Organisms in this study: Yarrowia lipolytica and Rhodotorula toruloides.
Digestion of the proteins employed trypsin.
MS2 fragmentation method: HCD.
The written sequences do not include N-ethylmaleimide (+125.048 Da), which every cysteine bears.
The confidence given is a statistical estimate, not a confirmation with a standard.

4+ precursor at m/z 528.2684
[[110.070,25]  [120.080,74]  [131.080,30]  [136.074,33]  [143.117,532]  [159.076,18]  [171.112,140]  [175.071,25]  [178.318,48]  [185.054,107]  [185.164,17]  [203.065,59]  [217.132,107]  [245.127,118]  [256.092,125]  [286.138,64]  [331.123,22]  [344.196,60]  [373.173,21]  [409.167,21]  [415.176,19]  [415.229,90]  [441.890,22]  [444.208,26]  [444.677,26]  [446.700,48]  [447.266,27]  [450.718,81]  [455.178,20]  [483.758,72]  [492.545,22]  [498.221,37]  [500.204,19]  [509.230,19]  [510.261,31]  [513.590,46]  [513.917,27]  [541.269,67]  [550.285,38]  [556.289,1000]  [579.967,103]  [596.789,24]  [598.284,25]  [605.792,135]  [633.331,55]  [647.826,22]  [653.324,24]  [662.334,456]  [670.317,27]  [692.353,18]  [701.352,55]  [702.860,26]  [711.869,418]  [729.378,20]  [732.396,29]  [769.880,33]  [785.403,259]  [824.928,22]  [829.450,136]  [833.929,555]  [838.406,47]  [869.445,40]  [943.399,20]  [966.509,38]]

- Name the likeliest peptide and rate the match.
  GLDSAPFVLEDHPVGESGRK - 99%

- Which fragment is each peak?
  447.266 y4 | 633.331 y6 | 732.396 y7 | 829.450 y8 | 415.229 y8^2+ | 966.509 y9 | 483.758 y9^2+ | 605.792 y11^2+ | 662.334 y12^2+ | 441.890 y12^3+ | 711.869 y13^2+ | 785.403 y14^2+ | 833.929 y15^2+ | 556.289 y15^3+ | 869.445 y16^2+ | 579.967 y16^3+ | 171.112 b2 | 286.138 b3 | 373.173 b4 | 444.208 b5 | 596.789 y11-H2O^2+ | 653.324 y12-H2O^2+ | 702.860 y13-H2O^2+ | 824.928 y15-H2O^2+ | 670.317 b7-H2O | 143.117 a2 | 131.080 internal SA-CO | 159.076 internal SA | 175.071 internal DS-CO | 185.054 internal DS-H2O | 203.065 internal DS | 217.132 internal PF-CO | 245.127 internal PF | 331.123 internal GESG | 344.196 internal PFV | 701.352 internal PFVLED | 110.070 immonium H | 120.080 immonium F

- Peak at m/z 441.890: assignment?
  The m/z 441.890 peak is y12^3+, meaning the last 12 residues (LEDHPVGESGRK), charge 3+.